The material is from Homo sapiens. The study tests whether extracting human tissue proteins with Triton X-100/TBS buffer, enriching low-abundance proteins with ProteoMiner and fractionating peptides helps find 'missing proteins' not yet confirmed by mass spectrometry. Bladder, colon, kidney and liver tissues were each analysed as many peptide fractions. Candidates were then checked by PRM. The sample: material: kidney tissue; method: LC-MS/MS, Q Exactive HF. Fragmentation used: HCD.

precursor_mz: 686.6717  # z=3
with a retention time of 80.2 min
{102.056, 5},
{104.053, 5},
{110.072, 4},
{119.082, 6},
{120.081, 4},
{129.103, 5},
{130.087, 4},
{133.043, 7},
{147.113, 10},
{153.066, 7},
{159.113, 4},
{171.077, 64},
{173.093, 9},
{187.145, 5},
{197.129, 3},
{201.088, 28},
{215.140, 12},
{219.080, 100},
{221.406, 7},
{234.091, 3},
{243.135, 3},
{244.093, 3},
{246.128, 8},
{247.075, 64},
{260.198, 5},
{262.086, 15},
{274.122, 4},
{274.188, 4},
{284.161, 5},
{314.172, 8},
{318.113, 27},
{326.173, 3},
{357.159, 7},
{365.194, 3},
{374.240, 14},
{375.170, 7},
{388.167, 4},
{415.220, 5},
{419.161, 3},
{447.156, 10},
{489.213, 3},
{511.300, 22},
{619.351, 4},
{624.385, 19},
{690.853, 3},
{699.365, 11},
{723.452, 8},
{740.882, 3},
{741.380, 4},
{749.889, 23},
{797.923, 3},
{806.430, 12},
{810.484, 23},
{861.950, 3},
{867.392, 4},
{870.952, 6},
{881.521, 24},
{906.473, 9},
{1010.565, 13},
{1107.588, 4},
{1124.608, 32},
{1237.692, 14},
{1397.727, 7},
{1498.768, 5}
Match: DMAELTC[Carbamidomethyl]LNEASVLHNLK, probability 99%
Modified residues: carbamidomethylation on C7 | Elemental formula: C86H144N24O30S2 | Monoisotopic mass: 2056.9922 Da | Neutral mass: 2056.993 Da | Order taken from the database: D1-M2
Annotation:
{102.056, 5} (imm E),
{104.053, 5} (imm M),
{110.072, 4} (imm H),
{119.082, 6} (none),
{120.081, 4} (none),
{129.103, 5} (y1-H2O),
{130.087, 4} (y1-NH3),
{133.043, 7} (imm C(cam)),
{147.113, 10} (y1),
{153.066, 7} (none),
{159.113, 4} (none),
{171.077, 64} (none),
{173.093, 9} (int AE-CO),
{187.145, 5} (int LT-CO),
{197.129, 3} (int LT-H2O),
{201.088, 28} (int AE),
{215.140, 12} (int LT),
{219.080, 100} (a2),
{221.406, 7} (none),
{234.091, 3} (int TC[Carbamidomethyl]-CO),
{243.135, 3} (int EL),
{244.093, 3} (int NE),
{246.128, 8} (int C[Carbamidomethyl]L-CO),
{247.075, 64} (b2),
{260.198, 5} (y2),
{262.086, 15} (int TC[Carbamidomethyl]),
{274.122, 4} (int C[Carbamidomethyl]L),
{274.188, 4} (none),
{284.161, 5} (none),
{314.172, 8} (int AEL),
{318.113, 27} (b3),
{326.173, 3} (none),
{357.159, 7} (int LTC[Carbamidomethyl]-H2O),
{365.194, 3} (int LHN),
{374.240, 14} (y3),
{375.170, 7} (int LTC[Carbamidomethyl]),
{388.167, 4} (int C[Carbamidomethyl]LN),
{415.220, 5} (int AELT),
{419.161, 3} (a4),
{447.156, 10} (b4),
{489.213, 3} (int TC[Carbamidomethyl]LN),
{511.300, 22} (y4),
{619.351, 4} (y11^2+),
{624.385, 19} (y5),
{690.853, 3} (y12-NH3^2+),
{699.365, 11} (y12^2+),
{723.452, 8} (y6),
{740.882, 3} (y13-H2O^2+),
{741.380, 4} (y13-NH3^2+),
{749.889, 23} (y13^2+),
{797.923, 3} (y14-NH3^2+),
{806.430, 12} (y14^2+),
{810.484, 23} (y7),
{861.950, 3} (y15-H2O^2+),
{867.392, 4} (none),
{870.952, 6} (y15^2+),
{881.521, 24} (y8),
{906.473, 9} (y16^2+),
{1010.565, 13} (y9),
{1107.588, 4} (y10-NH3),
{1124.608, 32} (y10),
{1237.692, 14} (y11),
{1397.727, 7} (y12),
{1498.768, 5} (y13)